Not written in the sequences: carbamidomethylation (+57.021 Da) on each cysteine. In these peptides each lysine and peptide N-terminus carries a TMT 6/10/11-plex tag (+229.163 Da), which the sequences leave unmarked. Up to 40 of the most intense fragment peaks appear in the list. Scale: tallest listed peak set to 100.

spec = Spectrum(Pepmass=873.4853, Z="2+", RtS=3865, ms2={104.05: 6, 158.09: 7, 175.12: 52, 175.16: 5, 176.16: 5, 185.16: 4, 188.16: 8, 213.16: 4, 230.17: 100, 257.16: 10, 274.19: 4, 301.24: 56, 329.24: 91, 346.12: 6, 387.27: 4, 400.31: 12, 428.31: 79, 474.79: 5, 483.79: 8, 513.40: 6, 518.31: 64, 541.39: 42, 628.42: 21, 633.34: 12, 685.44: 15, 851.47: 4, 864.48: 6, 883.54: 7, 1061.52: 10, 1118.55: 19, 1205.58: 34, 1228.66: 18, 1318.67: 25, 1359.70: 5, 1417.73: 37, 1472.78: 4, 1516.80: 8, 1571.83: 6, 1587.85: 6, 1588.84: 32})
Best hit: VVISGPTTEDMLVR (firm)
Mods: only the fixed ones
Calculated monoisotopic mass: 1744.9596 Da
Residues whose order the peaks leave open: P6-T7, T8-E9
Marked peaks:
  104.05 Imm-M
  158.09 y(1)-NH3
  175.12 y(1)
  185.16 int. VI-CO
  213.16 int. VI
  230.17 tag ion
  257.16 y(2)-NH3
  274.19 y(2)
  301.24 a(1)
  329.24 b(1)
  346.12 int. TED
  387.27 y(3)
  400.31 a(2)
  428.31 b(2)
  513.40 a(3)
  518.31 y(4)
  541.39 b(3)
  628.42 b(4)
  633.34 y(5)
  685.44 b(5)
  864.48 prec-H2O(2+)
  883.54 b(7)
  1061.52 y(9)
  1118.55 y(10)
  1205.58 y(11)
  1228.66 b(10)
  1318.67 y(12)
  1359.70 b(11)
  1417.73 y(13)
  1472.78 b(12)

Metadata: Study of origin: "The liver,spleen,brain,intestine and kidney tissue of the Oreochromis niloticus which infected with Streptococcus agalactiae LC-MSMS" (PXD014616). Source species: Oreochromis niloticus niloticus. Sample details: fraction: 10. Protease: trypsin. Spectra from Q Exactive, fragmentation method HCD.